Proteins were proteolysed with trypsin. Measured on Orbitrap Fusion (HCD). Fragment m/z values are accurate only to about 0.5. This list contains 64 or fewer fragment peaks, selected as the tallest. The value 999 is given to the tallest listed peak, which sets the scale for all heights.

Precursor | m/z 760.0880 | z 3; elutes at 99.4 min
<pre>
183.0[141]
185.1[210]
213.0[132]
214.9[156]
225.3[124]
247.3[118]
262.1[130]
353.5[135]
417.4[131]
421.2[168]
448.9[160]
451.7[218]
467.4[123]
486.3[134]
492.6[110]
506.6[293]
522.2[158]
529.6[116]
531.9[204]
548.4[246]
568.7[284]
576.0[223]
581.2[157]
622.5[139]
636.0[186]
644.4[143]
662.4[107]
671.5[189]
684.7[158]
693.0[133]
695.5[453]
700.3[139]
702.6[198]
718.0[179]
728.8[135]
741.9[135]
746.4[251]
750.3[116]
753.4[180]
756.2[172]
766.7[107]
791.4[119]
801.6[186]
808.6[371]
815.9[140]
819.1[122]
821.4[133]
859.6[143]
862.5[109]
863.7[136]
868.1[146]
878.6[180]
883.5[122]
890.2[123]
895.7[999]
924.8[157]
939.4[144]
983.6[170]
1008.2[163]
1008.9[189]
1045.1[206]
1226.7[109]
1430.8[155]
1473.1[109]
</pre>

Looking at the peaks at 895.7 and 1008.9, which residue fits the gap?
Taking the difference yields 113.2, in agreement with leucine or isoleucine (L/I), residue mass 113.1.

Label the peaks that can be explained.
mz,ion
695.5,y6
808.6,y7
895.7,y8
1008.9,y9
506.6,b4
702.6,b6
801.6,b7
636.0,b11^2
684.7,b6-18

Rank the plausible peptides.
YKTIPVVELLNLSINSTMSR
Confidence in the match: very high

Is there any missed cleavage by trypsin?
1 skipped, after K2.